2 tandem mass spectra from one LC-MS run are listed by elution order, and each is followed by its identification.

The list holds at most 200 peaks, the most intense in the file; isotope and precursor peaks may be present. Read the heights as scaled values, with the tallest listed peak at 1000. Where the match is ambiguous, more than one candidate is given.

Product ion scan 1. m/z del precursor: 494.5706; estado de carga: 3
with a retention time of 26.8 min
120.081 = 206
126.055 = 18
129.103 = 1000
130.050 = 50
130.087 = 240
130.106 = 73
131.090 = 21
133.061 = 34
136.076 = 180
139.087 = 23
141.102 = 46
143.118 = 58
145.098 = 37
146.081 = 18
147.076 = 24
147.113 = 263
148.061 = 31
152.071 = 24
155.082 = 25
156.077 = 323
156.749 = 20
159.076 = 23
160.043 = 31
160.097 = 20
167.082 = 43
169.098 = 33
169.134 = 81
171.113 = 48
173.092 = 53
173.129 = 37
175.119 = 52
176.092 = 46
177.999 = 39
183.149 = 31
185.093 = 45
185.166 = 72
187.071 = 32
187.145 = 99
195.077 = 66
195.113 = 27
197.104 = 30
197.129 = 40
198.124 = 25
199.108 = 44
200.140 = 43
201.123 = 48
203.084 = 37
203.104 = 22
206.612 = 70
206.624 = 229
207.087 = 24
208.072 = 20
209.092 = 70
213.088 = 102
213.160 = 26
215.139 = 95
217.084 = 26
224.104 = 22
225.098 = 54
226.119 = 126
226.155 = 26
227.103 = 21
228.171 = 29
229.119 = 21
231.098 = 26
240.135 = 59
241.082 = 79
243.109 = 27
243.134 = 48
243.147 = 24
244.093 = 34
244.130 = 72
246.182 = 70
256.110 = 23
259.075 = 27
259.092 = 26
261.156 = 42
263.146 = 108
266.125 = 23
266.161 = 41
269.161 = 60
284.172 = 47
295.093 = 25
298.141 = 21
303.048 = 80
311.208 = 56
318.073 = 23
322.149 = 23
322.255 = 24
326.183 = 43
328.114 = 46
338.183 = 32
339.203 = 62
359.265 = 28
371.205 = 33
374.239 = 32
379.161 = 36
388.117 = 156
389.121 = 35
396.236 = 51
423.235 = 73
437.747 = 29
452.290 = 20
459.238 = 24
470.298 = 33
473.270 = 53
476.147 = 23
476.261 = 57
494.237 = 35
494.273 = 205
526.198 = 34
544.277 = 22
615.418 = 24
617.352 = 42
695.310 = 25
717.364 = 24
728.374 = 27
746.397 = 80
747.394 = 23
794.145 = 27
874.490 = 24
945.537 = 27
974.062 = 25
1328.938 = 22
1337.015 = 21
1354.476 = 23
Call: EEM[+15.9949]MAKEEELVK
Estimated confidence: 95%
Ion assignments: 129.103 = y_1-H2O | 130.087 = y_1-NH3 | 130.106 = y_1-H2O isotope | 131.090 = y_1-NH3 isotope | 147.113 = y_1 | 228.171 = y_2-H2O | 231.098 = a_2 | 241.082 = b_2-H2O | 246.182 = y_2 | 259.092 = b_2 | 359.265 = y_3 | 388.117 = b_3-H2O | 389.121 = b_3-H2O isotope | 437.747 = y_7++ | 470.298 = y_4-H2O | 473.270 = y_8++ | 617.352 = y_5 | 728.374 = y_6-H2O | 746.397 = y_6 | 747.394 = y_6 isotope | 874.490 = y_7 | 945.537 = y_8

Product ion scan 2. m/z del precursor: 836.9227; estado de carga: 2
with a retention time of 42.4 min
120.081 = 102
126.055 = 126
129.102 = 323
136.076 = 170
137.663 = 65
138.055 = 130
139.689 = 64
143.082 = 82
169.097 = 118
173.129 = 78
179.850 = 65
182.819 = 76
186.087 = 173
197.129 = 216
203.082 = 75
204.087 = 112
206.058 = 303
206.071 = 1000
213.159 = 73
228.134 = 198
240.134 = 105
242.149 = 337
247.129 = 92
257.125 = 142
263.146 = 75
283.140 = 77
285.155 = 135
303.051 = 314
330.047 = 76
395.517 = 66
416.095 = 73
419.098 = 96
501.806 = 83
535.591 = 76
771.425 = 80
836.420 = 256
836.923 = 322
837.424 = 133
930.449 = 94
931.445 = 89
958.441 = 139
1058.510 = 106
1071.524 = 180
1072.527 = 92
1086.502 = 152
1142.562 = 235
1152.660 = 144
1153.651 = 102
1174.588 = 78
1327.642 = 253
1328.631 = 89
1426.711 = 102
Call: AAVAGEDGRMIAGQVLD
Estimated confidence: 99%
Ion assignments: 143.082 = b_2 | 228.134 = int VAG | 242.149 = b_3 | 247.129 = y_2 | 257.125 = int AGQ | 285.155 = int GQV | 836.923 = prec++ | 837.424 = prec++ isotope | 930.449 = a_10 | 931.445 = a_10 isotope | 958.441 = b_10 | 1071.524 = b_11 | 1072.527 = b_11 isotope | 1142.562 = b_12 | 1174.588 = y_11 | 1327.642 = b_14 | 1426.711 = b_15

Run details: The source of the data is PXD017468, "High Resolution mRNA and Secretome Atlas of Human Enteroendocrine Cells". Sample origin: Homo sapiens. Human gut organoids were induced to form enteroendocrine cells by transient NEUROG3 expression to map the hormones and peptides these cells secrete. Conditioned media from forskolin-stimulated organoids were split by a 10 kDa filter, and the endogenous peptide filtrate was analysed by LC-MS. Ileal enteroendocrine organoid secretomes are compared with control organoids in triplicate. Conditioned medium collected 24 h after 10 µM forskolin stimulation; 10 kDa filtrate peptides desalted by C18 and SCX STAGE tips; nano-LC on Poroshell C18 (95 min gradient), Orbitrap HF-X, data-dependent top-15 HCD. Sample details: material: organoid conditioned medium; treatment: forskolin; dose: 10 µM; time: 24 h secretion after 5 days differentiation; extract: 10 kDa filtrate, endogenous peptides. Digested with trypsin. Fragmentation type: HCD.